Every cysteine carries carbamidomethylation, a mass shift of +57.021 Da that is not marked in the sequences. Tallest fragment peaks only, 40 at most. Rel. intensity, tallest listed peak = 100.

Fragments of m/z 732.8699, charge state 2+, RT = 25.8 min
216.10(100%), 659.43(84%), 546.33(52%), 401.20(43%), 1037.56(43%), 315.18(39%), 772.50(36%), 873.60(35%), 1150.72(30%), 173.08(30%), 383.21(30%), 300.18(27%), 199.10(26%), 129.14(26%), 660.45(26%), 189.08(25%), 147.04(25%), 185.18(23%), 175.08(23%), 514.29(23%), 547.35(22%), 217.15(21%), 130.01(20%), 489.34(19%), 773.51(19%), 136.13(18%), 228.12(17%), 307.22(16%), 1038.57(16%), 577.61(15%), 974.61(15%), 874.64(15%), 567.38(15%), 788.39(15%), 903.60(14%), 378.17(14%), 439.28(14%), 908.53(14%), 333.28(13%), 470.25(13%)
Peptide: TNVIENNLQYEK
Certainty: almost certain, 99%
Chemical formula: C63H101N17O23; Calculated monoisotopic mass: 1463.7256 Da; Precursor mass error: -0.3 ppm; Share of listed intensity explained: 34%; Cleavages seen: 7 of 11; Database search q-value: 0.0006; From protein: Pyridoxal phosphate homeostasis protein (BU549, P57614); Order not shown by the fragments: T1-N2, N6-L8, Y10-E11
Assigned peaks: 129.14 y1-H2O, 136.13 Imm-Y, 147.04 y1, 199.10 b2-NH3, 216.10 b2, 315.18 b3, 439.28 y3, 567.38 y4, 908.53 y7, 1037.56 y8, 1038.57 y8 iso1, 1150.72 y9

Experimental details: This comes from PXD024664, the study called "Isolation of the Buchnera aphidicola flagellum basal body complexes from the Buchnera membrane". The specimen is from Buchnera aphidicola str. APS (Acyrthosiphon pisum). Buchnera cells isolated from pea aphids, lysed (lysozyme, EDTA, Triton, DNase), pH 10, 5000g spins, 30,000g pellet in TET buffer; SDS-PAGE bands excised; C18 nanoLC-MS/MS on Orbitrap Fusion, HCD; SEQUEST/Proteome Discoverer. Conditions of this sample: strain: APS (symbiont of Acyrthosiphon pisum); material: Buchnera cells isolated from pea aphids; host: Acyrthosiphon pisum line LSR1, 4th instar. Proteins were digested with trypsin. Measurements were performed with Orbitrap Fusion as the instrument. Expect fragment mass errors of up to 0.5 m/z.